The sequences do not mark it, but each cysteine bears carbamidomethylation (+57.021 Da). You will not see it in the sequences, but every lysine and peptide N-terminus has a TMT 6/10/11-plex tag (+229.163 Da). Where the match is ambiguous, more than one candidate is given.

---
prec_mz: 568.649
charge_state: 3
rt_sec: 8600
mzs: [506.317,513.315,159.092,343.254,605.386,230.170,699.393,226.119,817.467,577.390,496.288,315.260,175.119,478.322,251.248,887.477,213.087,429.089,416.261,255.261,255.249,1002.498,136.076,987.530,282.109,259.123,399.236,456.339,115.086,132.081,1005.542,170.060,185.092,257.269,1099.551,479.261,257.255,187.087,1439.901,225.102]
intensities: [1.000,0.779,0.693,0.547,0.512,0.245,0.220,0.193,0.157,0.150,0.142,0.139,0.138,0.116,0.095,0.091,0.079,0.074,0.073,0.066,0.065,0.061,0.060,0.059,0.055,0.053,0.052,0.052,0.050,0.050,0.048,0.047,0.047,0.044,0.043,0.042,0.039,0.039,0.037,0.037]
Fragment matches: 175.12 -> y1 +R, 416.26 -> y3 +QI, 513.32 -> y4 +P, 699.39 -> y5 +W, 887.48 -> y7 +ST, 1002.50 -> y8 +D, 1099.55 -> y9 +P, 343.25 -> b1 +L, 506.32 -> b2 +Y, 605.39 -> b3 +V, 817.47 -> b5 +PD, 1005.54 -> b7 +ST, 399.24 -> y3-NH3, 496.29 -> y4-NH3, 987.53 -> b7-H2O, 315.26 -> a1, 478.32 -> a2, 577.39 -> a3, 185.09 -> int PD-CO, 213.09 -> int PD, 226.12 -> int PQ, 136.08 -> imm Y, 159.09 -> imm W, 230.17 -> tag ion
Best hit: LYVPDSTWPQIR (prob. 0.99)
Mods: only the fixed ones
Elemental formula: C77[13C]4H123N18[15N]O21
Explained intensity: 87%
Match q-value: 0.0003
Residues whose order the peaks leave open: S6-T7, Q10-I11

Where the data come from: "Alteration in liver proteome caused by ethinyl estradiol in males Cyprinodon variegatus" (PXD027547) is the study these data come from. Species sampled: Cyprinodon variegatus. Peptides were generated by digestion with trypsin. Data were collected on LTQ Orbitrap Elite.